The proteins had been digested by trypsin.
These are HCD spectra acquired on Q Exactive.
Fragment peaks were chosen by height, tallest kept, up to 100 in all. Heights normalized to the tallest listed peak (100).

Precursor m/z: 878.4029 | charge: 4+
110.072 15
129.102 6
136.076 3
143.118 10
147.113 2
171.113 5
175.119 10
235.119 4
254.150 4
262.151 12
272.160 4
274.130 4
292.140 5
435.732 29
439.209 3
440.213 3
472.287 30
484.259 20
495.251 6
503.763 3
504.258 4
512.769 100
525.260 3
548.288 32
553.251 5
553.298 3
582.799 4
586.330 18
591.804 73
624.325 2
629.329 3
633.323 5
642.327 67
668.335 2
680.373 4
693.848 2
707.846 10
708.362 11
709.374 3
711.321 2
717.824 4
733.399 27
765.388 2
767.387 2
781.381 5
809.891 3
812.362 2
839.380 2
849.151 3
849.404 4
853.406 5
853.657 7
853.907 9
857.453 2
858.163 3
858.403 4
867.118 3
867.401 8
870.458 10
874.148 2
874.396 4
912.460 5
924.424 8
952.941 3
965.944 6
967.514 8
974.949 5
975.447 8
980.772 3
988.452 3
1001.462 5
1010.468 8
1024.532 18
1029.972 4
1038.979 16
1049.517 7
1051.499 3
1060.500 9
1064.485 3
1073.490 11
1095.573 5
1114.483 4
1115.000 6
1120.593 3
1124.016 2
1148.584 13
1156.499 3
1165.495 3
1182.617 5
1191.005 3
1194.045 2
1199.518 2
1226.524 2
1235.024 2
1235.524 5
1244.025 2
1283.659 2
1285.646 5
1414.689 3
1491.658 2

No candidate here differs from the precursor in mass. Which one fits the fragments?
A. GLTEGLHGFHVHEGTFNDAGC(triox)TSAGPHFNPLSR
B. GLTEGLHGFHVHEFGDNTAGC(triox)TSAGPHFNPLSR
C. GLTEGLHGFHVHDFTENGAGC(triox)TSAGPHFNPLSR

Candidate B: GLTEGLHGFHVHEFGDNTAGC(triox)TSAGPHFNPLSR. Match counts for b and y ions: 37 for A, 39 for B and 35 for C.

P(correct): 90%
Ion assignments: immonium H 110.072, a2 143.118, b2 171.113, y1 175.119, internal-PH 235.119, b3-18 254.150, y2 262.151, b3 272.160, internal-GPH 292.140, y7^2 435.732, internal-GPHF 439.209, b5-18 440.213, y4 472.287, y8^2 484.259, y9-18^2 503.763, y9-17^2 504.258, y9^2 512.769, b10^2 525.260, y10^2 548.288, b6-18 553.298, y11-18^2 582.799, y5 586.330, y11^2 591.804, y12-18^2 633.323, y12^2 642.327, a7 680.373, b13^2 707.846, b7 708.362, y13^2 717.824, y6 733.399, b8 765.388, b14^2 781.381, b15^2 809.891, b16-18^2 858.403, b16^2 867.401, y7 870.458, prec-17^4 874.148, prec-17^4+i 874.396, b9 912.460, b17^2 924.424, b18-18^2 965.944, y8 967.514, b18^2 974.949, b18^2+i 975.447, y27^3 980.772, b19-18^2 1001.462, b19^2 1010.468, y9 1024.532, b20-18^2 1029.972, b20^2 1038.979, b10 1049.517, y10 1095.573, b21^2 1114.483, a11 1120.593, b11 1148.584, b23-18^2 1199.518, b24-18^2 1235.024, b24-17^2 1235.524, b24^2 1244.025, y12 1283.659, b12 1285.646, b13 1414.689, y14 1491.658